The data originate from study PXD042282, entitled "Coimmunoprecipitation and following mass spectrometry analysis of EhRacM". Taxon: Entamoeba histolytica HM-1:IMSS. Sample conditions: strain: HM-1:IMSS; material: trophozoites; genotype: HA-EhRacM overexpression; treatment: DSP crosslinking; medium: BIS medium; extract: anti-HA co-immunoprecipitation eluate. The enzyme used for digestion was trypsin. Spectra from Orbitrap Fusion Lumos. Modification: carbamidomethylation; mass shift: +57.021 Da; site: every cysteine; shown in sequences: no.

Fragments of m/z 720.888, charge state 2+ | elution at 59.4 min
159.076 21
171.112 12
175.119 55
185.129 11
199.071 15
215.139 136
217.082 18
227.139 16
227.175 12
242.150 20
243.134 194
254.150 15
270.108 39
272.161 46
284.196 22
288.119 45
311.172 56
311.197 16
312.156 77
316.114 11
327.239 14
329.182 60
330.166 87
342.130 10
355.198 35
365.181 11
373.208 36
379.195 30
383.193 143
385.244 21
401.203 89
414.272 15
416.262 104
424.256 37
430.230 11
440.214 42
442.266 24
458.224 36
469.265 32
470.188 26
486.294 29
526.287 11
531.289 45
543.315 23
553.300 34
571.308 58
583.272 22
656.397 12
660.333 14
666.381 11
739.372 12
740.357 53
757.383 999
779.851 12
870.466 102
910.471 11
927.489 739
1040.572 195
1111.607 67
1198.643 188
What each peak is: 175.119: y1; 416.262: y3; 531.289: y4; 660.333: y5; 757.383: y6; 379.195: y6^2; 870.466: y7; 927.489: y8; 1040.572: y9; 1111.607: y10; 1198.643: y11; 243.134: b2; 330.166: b3; 401.203: b4; 571.308: b6; 739.372: y6-18; 740.357: y6-17; 312.156: b3-18; 383.193: b4-18; 553.300: b6-18; 666.381: b7-18; 215.139: a2; 373.208: a4; 543.315: a6; 159.076: int. SA; 171.112: int. IG; 185.129: int. AI; 199.071: int. ES-18; 217.082: int. ES; 242.150: int. QI; 254.150: int. SAI-18; 270.108: int. ESA-18; 272.161: int. SAI; 284.196: int. IGI; 288.119: int. ESA; 329.182: int. SAIG; 342.130: int. PED; 470.188: int. PEDQ; 583.272: int. PEDQI
What it could be:
#1 LESAIGIPEDQIR [99%]
Elemental formula: C62H105N17O22
Bonds covered: 10 of 12
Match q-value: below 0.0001
Protein: fructose-bisphosphate aldolase (EHI_098570, C4LXD7)
Residues: 249-261
Organism: Entamoeba histolytica
Order not fixed by the main ion series: L1-E2, Q11-I12